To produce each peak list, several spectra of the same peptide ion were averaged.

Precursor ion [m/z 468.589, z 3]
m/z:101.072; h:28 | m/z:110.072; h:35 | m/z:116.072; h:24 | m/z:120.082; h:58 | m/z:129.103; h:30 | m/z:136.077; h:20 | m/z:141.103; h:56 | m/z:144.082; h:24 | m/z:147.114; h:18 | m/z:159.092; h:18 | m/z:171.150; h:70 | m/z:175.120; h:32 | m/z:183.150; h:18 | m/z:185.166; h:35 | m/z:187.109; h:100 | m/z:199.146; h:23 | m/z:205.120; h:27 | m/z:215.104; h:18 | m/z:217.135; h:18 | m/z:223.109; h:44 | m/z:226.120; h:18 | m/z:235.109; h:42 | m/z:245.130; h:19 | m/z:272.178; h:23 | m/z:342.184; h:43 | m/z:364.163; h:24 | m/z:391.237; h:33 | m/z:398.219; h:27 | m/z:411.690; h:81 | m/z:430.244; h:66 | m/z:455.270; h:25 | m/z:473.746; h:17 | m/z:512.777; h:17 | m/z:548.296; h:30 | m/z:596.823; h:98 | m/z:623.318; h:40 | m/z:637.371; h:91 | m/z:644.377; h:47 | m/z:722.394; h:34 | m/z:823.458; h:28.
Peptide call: SYAIDPITLPSAR [0.90]
Chemical formula: C63H102N16O20
Matched intensity: 14%
Bond coverage: 3 of 12
From protein: DNA topoisomerase 4 subunit A (parC, P0AFI2)
Species: Escherichia coli
Identified fragments:
m/z:101.072; h:28; ion:? | m/z:110.072; h:35; ion:? | m/z:116.072; h:24; ion:? | m/z:120.082; h:58; ion:? | m/z:129.103; h:30; ion:? | m/z:136.077; h:20; ion:immonium Y | m/z:141.103; h:56; ion:? | m/z:144.082; h:24; ion:? | m/z:147.114; h:18; ion:? | m/z:159.092; h:18; ion:? | m/z:171.150; h:70; ion:? | m/z:175.120; h:32; ion:y1 | m/z:183.150; h:18; ion:? | m/z:185.166; h:35; ion:? | m/z:187.109; h:100; ion:? | m/z:199.146; h:23; ion:? | m/z:205.120; h:27; ion:? | m/z:215.104; h:18; ion:? | m/z:217.135; h:18; ion:? | m/z:223.109; h:44; ion:a2 | m/z:226.120; h:18; ion:? | m/z:235.109; h:42; ion:? | m/z:245.130; h:19; ion:? | m/z:272.178; h:23; ion:? | m/z:342.184; h:43; ion:? | m/z:364.163; h:24; ion:? | m/z:391.237; h:33; ion:? | m/z:398.219; h:27; ion:? | m/z:411.690; h:81; ion:? | m/z:430.244; h:66; ion:y4 | m/z:455.270; h:25; ion:? | m/z:473.746; h:17; ion:? | m/z:512.777; h:17; ion:? | m/z:548.296; h:30; ion:? | m/z:596.823; h:98; ion:? | m/z:623.318; h:40; ion:? | m/z:637.371; h:91; ion:? | m/z:644.377; h:47; ion:y6 | m/z:722.394; h:34; ion:? | m/z:823.458; h:28; ion:?.

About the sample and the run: Sample from Escherichia coli. Fragmentation by HCD.